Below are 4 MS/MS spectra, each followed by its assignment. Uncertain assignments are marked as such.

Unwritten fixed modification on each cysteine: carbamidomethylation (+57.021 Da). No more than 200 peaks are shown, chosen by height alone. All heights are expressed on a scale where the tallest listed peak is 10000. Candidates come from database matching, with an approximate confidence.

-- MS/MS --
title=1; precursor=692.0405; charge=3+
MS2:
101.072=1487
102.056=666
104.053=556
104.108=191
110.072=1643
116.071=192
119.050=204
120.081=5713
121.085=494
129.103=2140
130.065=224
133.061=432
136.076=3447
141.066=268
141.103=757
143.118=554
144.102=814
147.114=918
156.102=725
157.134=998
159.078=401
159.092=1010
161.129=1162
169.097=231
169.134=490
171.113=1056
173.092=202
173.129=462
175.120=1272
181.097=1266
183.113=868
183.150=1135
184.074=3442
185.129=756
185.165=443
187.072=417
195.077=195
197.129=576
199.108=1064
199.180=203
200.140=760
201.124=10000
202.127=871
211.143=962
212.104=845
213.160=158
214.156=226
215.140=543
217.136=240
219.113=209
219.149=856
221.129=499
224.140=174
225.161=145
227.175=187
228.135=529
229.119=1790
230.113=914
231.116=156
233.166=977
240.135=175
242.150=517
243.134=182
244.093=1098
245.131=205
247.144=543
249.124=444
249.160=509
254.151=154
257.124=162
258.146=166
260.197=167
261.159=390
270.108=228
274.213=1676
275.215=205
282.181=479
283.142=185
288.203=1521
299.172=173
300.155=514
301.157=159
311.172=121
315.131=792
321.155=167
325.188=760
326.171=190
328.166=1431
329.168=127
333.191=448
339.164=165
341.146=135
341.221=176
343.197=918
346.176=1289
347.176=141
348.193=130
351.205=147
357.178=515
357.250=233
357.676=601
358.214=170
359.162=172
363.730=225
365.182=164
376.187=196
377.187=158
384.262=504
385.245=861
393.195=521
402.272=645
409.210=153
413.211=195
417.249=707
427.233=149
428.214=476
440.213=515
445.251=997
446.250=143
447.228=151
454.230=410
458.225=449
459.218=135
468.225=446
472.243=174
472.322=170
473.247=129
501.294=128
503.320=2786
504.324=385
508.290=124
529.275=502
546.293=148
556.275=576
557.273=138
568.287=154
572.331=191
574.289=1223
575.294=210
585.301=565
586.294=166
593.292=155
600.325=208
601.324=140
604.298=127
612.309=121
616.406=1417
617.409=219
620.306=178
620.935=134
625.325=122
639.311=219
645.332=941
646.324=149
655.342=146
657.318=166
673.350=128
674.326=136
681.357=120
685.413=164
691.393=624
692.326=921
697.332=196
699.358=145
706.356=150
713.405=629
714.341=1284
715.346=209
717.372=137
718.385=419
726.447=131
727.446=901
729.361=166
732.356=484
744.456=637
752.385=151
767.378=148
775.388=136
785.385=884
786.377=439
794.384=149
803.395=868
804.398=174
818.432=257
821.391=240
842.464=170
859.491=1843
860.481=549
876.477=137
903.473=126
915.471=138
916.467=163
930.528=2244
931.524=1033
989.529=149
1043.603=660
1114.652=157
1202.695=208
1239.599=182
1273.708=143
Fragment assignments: 101.072 = Imm-Q, 129.103 = y1-H2O, 143.118 = a2, 147.114 = y1, 171.113 = b2, 260.197 = y2, 343.197 = y6-NH3++, 413.211 = b4, 503.320 = y4, 504.324 = y4 isotope, 556.275 = b11-H2O++, 620.306 = b12-H2O++, 714.341 = b7, 715.346 = b7 isotope, 767.378 = b8-H2O, 785.385 = b8, 1239.599 = b12-H2O
Candidate: GLNQSVDAKDTQLAQDKIK selected as M+2
Estimated confidence: 0.25
Alternative assignments: TLSTPTINNISPASRSTRR selected as M+2, 0.10
More than one peptide fits the precursor and some of the fragments.

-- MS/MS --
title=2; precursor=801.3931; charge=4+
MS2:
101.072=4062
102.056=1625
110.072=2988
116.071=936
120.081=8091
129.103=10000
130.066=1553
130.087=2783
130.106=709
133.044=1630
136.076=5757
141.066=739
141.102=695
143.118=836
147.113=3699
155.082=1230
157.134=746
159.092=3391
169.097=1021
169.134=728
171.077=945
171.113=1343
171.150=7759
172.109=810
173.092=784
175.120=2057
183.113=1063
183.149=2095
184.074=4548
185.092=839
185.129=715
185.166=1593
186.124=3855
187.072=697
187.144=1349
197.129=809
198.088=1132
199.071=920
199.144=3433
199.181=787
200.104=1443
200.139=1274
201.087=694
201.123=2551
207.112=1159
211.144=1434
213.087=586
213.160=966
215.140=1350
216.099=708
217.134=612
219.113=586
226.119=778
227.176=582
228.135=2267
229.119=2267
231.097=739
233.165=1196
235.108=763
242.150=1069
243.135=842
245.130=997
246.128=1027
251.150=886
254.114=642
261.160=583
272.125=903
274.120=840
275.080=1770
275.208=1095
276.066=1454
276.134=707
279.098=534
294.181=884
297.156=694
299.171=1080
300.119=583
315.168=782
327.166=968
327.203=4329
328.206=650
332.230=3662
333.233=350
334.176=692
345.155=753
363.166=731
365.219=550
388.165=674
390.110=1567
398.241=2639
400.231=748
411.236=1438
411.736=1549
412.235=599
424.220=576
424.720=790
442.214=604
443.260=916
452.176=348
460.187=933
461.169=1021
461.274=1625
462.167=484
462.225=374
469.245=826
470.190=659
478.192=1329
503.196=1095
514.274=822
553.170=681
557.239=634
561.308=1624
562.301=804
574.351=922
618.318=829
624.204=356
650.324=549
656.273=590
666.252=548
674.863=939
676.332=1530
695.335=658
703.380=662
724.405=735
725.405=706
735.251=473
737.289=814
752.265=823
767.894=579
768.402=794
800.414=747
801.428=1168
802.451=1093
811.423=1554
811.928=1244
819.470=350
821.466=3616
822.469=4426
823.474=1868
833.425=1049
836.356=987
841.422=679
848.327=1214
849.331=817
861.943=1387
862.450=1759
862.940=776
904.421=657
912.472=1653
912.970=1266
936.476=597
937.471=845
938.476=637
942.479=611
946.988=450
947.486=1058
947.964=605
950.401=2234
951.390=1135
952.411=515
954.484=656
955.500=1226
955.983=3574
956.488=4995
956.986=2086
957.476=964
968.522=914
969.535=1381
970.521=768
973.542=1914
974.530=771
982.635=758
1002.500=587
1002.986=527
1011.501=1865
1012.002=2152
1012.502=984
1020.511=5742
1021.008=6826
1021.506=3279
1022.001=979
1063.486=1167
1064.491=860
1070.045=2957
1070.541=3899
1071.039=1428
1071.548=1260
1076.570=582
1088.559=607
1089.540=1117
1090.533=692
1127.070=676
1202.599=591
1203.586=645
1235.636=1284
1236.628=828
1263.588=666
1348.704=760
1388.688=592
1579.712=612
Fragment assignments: 101.072 = Imm-Q, 102.056 = Imm-E, 120.081 = Imm-F, 129.103 = y1-H2O, 130.087 = y1-NH3, 130.106 = y1-H2O isotope, 133.044 = Imm-C(cam), 136.076 = Imm-Y, 147.113 = y1, 159.092 = Imm-W, 171.150 = a2, 172.109 = QA-CO internal, 185.166 = LV-CO internal, 186.124 = GK internal, 187.072 = EG internal, 199.144 = b2, 200.104 = QA internal, 200.139 = VQ-CO internal, 201.123 = VE-CO internal, 207.112 = AY-CO internal, 213.160 = LV internal, 215.140 = EI-CO internal, 228.135 = VQ internal, 229.119 = VE internal, 233.165 = LF-CO internal, 235.108 = AY internal, 243.135 = EI internal, 261.160 = LF internal, 274.120 = SW internal, 275.080 = CN internal, 275.208 = y2, 276.066 = DC internal, 279.098 = YD internal, 297.156 = EGK-H2O internal, 299.171 = VQA internal, 315.168 = EGK internal, 327.203 = b3, 328.206 = b3 isotope, 332.230 = y3, 333.233 = y3 isotope, 363.166 = QAY internal, 388.165 = CNL internal, 390.110 = DCN internal, 398.241 = b4, 443.260 = y4-H2O, 461.274 = y4, 478.192 = QAYD internal, 503.196 = DCNL internal, 553.170 = YDCN internal, 561.308 = b5, 574.351 = y5, 618.318 = y10++, 674.863 = y11++, 676.332 = b6, 767.894 = y12++, 768.402 = y12++ isotope, 811.423 = y13++, 811.928 = y13++ isotope, 836.356 = b7, 861.943 = y14++, 862.450 = y14++ isotope, 912.472 = y15++, 912.970 = y15++ isotope, 946.988 = y16-H2O++, 947.486 = y16-NH3++, 950.401 = b8, 955.983 = y16++, 956.488 = y16++ isotope, 956.986 = y16++ 2nd isotope, 973.542 = y8, 1011.501 = y17-H2O++, 1012.002 = y17-H2O++ isotope, 1012.502 = y17-H2O++ 2nd isotope, 1020.511 = y17++, 1021.008 = y17++ isotope, 1021.506 = y17++ 2nd isotope, 1022.001 = y17++ 3rd isotope, 1063.486 = b9, 1064.491 = b9 isotope, 1070.045 = y18++, 1070.541 = y18++ isotope, 1071.039 = y18++ 2nd isotope, 1071.548 = y18++ 3rd isotope, 1088.559 = y9, 1235.636 = y10, 1348.704 = y11
Candidate: VVQAYDCNLVESTTSWLFDRNEIEGKK selected as M+1
Estimated confidence: 0.95
Alternative assignments: none in contention

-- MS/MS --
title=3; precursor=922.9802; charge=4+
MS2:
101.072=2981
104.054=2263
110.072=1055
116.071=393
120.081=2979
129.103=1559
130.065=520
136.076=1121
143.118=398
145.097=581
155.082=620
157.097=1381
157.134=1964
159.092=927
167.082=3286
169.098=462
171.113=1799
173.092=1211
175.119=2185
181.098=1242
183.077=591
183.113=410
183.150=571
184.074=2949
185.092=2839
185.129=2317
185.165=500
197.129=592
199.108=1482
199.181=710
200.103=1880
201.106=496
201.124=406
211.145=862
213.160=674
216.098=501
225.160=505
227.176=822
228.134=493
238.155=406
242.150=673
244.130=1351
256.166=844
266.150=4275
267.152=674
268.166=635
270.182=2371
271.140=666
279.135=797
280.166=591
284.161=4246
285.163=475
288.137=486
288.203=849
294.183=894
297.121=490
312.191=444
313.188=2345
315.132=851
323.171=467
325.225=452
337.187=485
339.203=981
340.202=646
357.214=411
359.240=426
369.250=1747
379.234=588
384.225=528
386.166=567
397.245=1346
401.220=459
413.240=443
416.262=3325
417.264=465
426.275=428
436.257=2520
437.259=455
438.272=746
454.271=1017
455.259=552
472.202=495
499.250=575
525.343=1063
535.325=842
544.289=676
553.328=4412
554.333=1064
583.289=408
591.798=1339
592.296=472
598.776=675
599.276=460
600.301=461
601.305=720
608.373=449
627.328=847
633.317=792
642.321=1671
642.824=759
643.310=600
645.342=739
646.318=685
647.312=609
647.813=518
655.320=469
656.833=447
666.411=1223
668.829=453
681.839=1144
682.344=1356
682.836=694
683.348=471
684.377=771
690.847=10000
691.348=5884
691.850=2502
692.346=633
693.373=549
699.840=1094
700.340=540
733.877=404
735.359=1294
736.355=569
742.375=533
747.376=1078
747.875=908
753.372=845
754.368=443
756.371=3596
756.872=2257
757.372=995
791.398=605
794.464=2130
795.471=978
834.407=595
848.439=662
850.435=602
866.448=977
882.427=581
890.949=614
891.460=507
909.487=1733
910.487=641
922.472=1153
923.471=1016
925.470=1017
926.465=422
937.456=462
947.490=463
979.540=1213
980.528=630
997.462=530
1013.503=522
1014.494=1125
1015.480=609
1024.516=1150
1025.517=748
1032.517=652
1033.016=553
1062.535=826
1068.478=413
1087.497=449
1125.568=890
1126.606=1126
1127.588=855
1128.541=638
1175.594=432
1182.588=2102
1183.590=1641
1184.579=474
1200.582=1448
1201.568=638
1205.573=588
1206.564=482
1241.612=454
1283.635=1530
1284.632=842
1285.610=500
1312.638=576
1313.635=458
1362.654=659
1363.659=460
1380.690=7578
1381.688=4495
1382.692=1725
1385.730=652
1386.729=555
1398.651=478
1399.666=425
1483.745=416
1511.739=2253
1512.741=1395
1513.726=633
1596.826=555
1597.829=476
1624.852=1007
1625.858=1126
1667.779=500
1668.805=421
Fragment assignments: 101.072 = Imm-Q, 104.054 = Imm-M, 110.072 = Imm-H, 120.081 = Imm-F, 129.103 = GV-CO internal, 143.118 = LG-CO internal, 157.097 = GV internal, 157.134 = a2, 159.092 = Imm-W, 167.082 = PS-H2O internal, 171.113 = LG internal, 175.119 = y1, 181.098 = PT-H2O internal, 183.150 = LP-CO internal, 185.092 = PS internal, 185.129 = b2, 185.165 = VL-CO internal, 199.108 = PT internal, 199.181 = LL-CO internal, 200.103 = AQ internal, 201.106 = AQ internal isotope, 211.145 = LP internal, 213.160 = VL internal, 227.176 = LL internal, 242.150 = QL internal, 266.150 = PSV-H2O internal, 267.152 = PSV-H2O internal isotope, 270.182 = VLG internal, 271.140 = AQA internal, 284.161 = PSV internal, 285.163 = PSV internal isotope, 288.137 = GVM internal, 288.203 = y2, 294.183 = PTL-H2O internal, 312.191 = PTL internal, 313.188 = b3, 315.132 = QAD internal, 357.214 = SVLG internal, 359.240 = y3, 369.250 = VLGV internal, 384.225 = b4, 386.166 = AQAD internal, 397.245 = LPSV internal, 401.220 = LGVM internal, 416.262 = y4, 417.264 = y4 isotope, 472.202 = DDQL internal, 499.250 = b5, 553.328 = y5, 554.333 = y5 isotope, 583.289 = y11-NH3++, 591.798 = y11++, 592.296 = y11++ isotope, 627.328 = y18+++, 633.317 = y12-H2O++, 642.321 = y12++, 642.824 = y12++ isotope, 646.318 = b6, 666.411 = y6, 681.839 = y13-H2O++, 682.344 = y13-NH3++, 690.847 = y13++, 691.348 = y13++ isotope, 691.850 = y13++ 2nd isotope, 692.346 = y13++ 3rd isotope, 699.840 = b12++, 700.340 = b12++ isotope, 747.376 = b13-H2O++, 747.875 = b13-H2O++ isotope, 753.372 = PDRWPT internal, 794.464 = y7, 795.471 = y7 isotope, 834.407 = y16++, 890.949 = y17++, 909.487 = y8, 910.487 = y8 isotope, 997.462 = b9-NH3, 1014.494 = b9, 1024.516 = y9, 1025.517 = y9 isotope, 1032.517 = y20++, 1033.016 = y20++ isotope, 1125.568 = y10, 1182.588 = y11, 1183.590 = y11 isotope, 1200.582 = b10, 1283.635 = y12, 1284.632 = y12 isotope, 1380.690 = y13, 1381.688 = y13 isotope, 1382.692 = y13 2nd isotope, 1624.852 = b14, 1625.858 = b14 isotope
Candidate: IAQADFPDRWPTLLPSVLGVMPTGTDDQLHGALR selected as M+1
Estimated confidence: 0.99
Alternative assignments: none in contention

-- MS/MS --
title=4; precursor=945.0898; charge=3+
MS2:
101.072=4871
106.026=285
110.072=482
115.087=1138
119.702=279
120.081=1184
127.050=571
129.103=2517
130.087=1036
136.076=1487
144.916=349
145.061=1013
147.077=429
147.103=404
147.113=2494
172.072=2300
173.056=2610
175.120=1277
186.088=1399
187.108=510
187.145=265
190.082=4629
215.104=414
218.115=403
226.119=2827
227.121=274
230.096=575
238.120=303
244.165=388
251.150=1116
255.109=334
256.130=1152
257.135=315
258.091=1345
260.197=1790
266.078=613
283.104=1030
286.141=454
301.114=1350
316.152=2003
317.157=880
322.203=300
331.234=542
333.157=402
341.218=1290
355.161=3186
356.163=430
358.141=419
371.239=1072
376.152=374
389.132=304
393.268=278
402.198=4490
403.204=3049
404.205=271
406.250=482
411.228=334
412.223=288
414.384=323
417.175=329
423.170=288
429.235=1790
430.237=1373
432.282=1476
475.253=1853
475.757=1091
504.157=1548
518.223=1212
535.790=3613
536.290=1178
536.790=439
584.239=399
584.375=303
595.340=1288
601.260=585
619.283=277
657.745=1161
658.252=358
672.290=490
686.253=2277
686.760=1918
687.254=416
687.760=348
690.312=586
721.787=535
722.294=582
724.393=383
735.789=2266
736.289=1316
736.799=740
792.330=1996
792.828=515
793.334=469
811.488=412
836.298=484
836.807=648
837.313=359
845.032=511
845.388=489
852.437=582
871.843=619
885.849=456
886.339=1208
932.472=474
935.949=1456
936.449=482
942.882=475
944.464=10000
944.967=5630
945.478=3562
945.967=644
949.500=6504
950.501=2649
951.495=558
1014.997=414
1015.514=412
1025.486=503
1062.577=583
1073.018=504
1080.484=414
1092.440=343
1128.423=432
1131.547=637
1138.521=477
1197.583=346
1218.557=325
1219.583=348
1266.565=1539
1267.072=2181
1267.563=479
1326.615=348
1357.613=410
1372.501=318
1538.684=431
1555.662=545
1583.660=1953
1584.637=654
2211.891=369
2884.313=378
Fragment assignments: 101.072 = Imm-Q, 110.072 = Imm-H, 129.103 = y1-H2O, 130.087 = y1-NH3, 136.076 = Imm-Y, 145.061 = a2, 147.113 = y1, 173.056 = b2, 260.197 = y2, 283.104 = b3-H2O, 286.141 = EGV internal, 301.114 = b3, 331.234 = y3, 355.161 = PQE internal, 356.163 = PQE internal isotope, 389.132 = PCM internal, 432.282 = y4, 475.253 = y8++, 475.757 = y8++ isotope, 504.157 = PCMD internal, 518.223 = PQEY internal, 595.340 = y5, 690.312 = PQEYTA internal, 724.393 = y6, 836.807 = b15++, 837.313 = b15++ isotope, 852.437 = y7, 886.339 = b16++, 932.472 = y8-NH3, 942.882 = b17++, 949.500 = y8, 950.501 = y8 isotope, 1015.514 = y18++, 1062.577 = y9, 1073.018 = y19++, 1138.521 = y20++, 1218.557 = y21++
Candidate: DGQPCMDHDR[+0.9840]SEGEGVLPQEYTALK
Estimated confidence: 0.25
Alternative assignments: DGQPCMDHDRSEGEGVLPQEYTALK selected as M+1, 0.15
A deamidated peptide is hard to tell from a heavier isotope of the unmodified one.

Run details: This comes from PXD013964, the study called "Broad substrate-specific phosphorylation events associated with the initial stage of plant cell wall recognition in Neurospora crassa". Sample species: Neurospora crassa. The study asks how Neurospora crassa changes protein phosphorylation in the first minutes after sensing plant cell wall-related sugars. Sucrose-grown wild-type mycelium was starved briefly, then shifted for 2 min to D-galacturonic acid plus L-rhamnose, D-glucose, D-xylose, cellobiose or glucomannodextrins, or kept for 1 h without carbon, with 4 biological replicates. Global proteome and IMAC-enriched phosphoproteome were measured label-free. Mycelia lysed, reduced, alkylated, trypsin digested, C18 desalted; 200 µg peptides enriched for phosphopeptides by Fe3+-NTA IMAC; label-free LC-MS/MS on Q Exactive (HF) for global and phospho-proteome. Experimental condition: strain: FGSC 2489; genotype: wild type; medium: Vogel's salts, pre-grown on 2% sucrose; treatment: D-galacturonic acid + L-rhamnose; dose: 1 mM each; time: 2 minute. Digestion: trypsin.